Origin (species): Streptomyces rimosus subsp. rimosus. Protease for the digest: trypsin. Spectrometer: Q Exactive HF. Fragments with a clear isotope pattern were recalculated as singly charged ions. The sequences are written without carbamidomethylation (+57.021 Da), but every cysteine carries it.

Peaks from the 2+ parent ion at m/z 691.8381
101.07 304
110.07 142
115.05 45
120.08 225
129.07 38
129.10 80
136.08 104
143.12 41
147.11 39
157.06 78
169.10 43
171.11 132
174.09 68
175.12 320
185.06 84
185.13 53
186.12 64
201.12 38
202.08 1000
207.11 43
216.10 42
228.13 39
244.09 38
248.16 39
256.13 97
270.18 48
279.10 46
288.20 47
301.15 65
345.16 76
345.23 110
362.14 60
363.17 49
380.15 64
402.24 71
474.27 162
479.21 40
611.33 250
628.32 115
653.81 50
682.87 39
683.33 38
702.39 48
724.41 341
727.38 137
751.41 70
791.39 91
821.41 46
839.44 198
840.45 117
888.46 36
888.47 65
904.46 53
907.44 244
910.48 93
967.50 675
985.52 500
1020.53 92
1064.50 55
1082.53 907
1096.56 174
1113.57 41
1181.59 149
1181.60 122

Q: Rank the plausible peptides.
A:
1) SNVDGADLHEAVR, probability 0.99

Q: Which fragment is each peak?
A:
175.12: y1 +R
345.23: y3 +AV
474.27: y4 +E
611.33: y5 +H
724.41: y6 +L
839.44: y7 +D
910.48: y8 +A
967.50: y9 +G
1082.53: y10 +D
1181.59: y11 +V
202.08: b2 +SN
301.15: b3 +V
185.06: b2-NH3
174.09: a2
683.33: parent-NH3^2+
101.07: internal GA-CO
129.07: internal GA
143.12: internal AV-CO
171.11: internal AV
244.09: internal DGA
110.07: imm. H

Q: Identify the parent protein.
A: Glucose-6-phosphate isomerase (pgi, A0ABY3Z9F7), residues 184 to 196.

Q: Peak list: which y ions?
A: y1, y3, y4, y5, y6, y7, y8, y9, y10 and y11.

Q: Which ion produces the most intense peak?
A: The annotation at m/z 202.08 is b2, which stands for the first 2 residues (SN), charge 1+.

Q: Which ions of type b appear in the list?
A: b2 and b3.